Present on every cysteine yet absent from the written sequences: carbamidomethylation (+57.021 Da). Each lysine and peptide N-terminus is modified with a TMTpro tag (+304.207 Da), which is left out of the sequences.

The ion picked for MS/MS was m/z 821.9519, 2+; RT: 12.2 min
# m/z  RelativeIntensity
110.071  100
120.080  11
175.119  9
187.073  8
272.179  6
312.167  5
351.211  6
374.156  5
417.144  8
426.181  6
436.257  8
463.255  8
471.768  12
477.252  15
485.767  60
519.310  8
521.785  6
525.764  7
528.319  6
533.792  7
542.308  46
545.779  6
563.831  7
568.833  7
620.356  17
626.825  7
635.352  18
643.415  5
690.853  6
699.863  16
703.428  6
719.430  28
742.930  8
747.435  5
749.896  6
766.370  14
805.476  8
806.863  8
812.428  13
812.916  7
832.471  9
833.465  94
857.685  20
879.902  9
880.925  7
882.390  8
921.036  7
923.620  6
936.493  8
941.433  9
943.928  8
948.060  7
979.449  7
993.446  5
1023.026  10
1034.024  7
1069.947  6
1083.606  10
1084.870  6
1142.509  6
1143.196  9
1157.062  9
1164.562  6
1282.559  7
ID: VDTVNHLADELI
Assignment confidence: 99%
Chemical formula: C66[13C]7H120N16[15N]2O24
Mass error: -0.4 ppm
Share of listed intensity explained: 53%
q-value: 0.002
Precursor neutral mass: 1641.889 Da
Assigned peaks: 110.07 (imm. H), 187.07 (int AD), 477.25 (b6-NH3++), 485.77 (b6++), 519.31 (b2), 533.79 (b7-NH3++), 542.31 (b7++), 620.36 (b3), 626.83 (b9-NH3++), 690.85 (b10-H2O++), 699.86 (b10++), 719.43 (b4), 805.48 (a5), 833.47 (b5), 1083.61 (b7)

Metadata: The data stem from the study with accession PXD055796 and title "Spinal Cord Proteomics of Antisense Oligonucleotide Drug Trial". Sample source (organism): Homo sapiens. Sample conditions: run type: fraction series; material: spinal cord tissue; extract: high-pH reversed-phase peptide fraction; fraction: 57. The peptides result from digestion with trypsin. Acquisition details: instrument Orbitrap Astral, fragmentation HCD.